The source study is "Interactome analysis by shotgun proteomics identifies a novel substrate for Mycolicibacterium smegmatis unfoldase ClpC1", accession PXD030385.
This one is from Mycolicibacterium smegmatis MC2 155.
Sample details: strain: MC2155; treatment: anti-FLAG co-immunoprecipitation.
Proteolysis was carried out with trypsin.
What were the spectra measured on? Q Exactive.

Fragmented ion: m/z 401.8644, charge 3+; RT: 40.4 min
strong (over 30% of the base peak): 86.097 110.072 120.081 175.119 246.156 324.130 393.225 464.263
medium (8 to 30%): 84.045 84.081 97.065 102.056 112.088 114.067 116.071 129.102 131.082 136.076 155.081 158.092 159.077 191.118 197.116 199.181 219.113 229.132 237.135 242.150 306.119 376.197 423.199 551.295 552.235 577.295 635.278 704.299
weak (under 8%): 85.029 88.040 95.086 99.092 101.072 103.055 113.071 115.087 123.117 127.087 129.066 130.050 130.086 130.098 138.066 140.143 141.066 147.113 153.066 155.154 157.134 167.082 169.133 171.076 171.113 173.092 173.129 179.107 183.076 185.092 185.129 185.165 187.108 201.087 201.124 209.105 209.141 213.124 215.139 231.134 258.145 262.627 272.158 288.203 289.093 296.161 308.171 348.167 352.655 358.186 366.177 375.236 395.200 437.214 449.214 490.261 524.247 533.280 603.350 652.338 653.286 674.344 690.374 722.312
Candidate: DAHVETSAFAR
Confidence: 0.99
Chemical formula: C51H78N16O18; Calculated mass: 1202.5680 Da; Explained intensity: 61%; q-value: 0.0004; Measured neutral mass: 1202.571 Da; Stretches of unproven order: D1-H3
Ions assigned:
175.119 y1
393.225 y3
120.081 immonium F
324.130 b3
110.072 immonium H
246.156 y2
464.263 y4
423.199 b4
197.116 y3^2
191.118 int. AF-28
551.295 y5
158.092 y1-17
84.045 immonium E-18
102.056 immonium E
229.132 y2-17
306.119 b3-18
219.113 int. AF
237.135 int. HV
159.077 a2
635.278 b6-18
376.197 y3-17
112.088 immonium R-17
209.141 int. HV-28
88.040 a1
348.167 int. HVE-18
209.105 int. AH
722.312 b7-18
653.286 b6
366.177 int. HVE
533.280 y5-18
652.338 y6
437.214 int. AHVE
308.171 int. AHV